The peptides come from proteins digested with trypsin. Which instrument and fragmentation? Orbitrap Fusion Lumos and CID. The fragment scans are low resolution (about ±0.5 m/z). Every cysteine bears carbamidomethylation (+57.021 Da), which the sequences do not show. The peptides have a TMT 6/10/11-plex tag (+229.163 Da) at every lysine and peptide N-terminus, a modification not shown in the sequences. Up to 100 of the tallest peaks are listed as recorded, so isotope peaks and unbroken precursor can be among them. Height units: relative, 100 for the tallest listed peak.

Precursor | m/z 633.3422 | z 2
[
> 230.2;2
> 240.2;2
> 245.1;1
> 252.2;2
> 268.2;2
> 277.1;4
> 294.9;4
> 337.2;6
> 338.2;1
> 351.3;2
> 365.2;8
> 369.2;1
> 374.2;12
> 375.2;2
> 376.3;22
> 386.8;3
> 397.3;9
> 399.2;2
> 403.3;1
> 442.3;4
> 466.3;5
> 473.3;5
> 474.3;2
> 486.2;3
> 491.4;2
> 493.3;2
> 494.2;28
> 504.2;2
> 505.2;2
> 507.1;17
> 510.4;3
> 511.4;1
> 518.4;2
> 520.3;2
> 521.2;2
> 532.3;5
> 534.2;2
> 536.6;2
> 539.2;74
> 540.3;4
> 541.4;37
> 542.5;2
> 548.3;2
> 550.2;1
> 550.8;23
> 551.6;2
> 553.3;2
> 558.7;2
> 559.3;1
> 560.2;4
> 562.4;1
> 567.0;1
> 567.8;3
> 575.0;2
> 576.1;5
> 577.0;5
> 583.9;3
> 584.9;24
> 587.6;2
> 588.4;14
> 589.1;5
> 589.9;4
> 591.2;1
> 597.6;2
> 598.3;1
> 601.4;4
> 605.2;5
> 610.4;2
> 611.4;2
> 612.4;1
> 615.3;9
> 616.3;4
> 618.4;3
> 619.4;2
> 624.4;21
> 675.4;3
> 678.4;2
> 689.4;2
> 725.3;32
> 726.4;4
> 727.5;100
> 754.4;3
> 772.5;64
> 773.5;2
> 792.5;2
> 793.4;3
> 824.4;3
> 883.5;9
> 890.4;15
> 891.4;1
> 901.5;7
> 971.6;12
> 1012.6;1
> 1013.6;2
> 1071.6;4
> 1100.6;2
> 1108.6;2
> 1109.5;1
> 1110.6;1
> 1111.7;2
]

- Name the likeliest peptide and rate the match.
  1. VLVWPM[+15.9949]EF - 95%

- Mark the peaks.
  y2-18 = 277.1; y4-18 = 521.2; y4 = 539.2; y4 iso1 = 540.3; b3 = 541.4; b3 iso1 = 542.5; prec-18(2+) = 624.4; y5 = 725.3; y5 iso1 = 726.4; b4 = 727.5; y6 = 824.4; b6 = 971.6

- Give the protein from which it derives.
  UDP-glucuronosyltransferase 2B17 (Ugt2b17, P08542), residues 26 to 33; the same sequence is also encoded elsewhere (other genes: 5).

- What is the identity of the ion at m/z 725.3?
  The ion y5 gives the peak at m/z 725.3; it corresponds to the last 5 residues (WPMEF), charge 1+.

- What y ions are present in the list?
  y4, y5 and y6.